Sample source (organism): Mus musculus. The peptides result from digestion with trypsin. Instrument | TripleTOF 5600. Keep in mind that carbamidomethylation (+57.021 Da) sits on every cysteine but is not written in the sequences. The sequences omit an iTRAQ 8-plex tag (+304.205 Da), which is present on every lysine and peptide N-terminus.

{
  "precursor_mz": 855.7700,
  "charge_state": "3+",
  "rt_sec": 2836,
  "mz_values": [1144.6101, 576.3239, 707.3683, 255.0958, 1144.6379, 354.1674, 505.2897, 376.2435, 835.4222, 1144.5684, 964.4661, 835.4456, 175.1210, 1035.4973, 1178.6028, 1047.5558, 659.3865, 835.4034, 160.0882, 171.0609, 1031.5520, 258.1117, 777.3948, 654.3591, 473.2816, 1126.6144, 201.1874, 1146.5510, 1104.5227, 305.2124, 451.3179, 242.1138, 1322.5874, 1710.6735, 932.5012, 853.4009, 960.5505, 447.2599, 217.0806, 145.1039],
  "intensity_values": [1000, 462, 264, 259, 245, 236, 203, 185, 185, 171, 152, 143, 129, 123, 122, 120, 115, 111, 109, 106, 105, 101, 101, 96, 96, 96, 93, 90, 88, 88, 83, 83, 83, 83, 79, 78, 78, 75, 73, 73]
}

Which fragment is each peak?
y1 = 175.1210; internal-SE = 217.0806; internal-PSG = 242.1138; tag ion = 305.2124; b1 = 376.2435; y4 = 473.2816; b2 = 505.2897; b3 = 576.3239; y6 = 659.3865; b4 = 707.3683; b5 = 835.4222; b6 = 964.4661; b7 = 1035.4973; y10 = 1047.5558; b8-H2O = 1104.5227; y11-H2O = 1126.6144; y11 = 1144.6101

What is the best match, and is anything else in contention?
AEAMQEASEAVPSGMLSVLGQR
Estimated confidence: 99%

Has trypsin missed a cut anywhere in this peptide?
Missed sites: 0.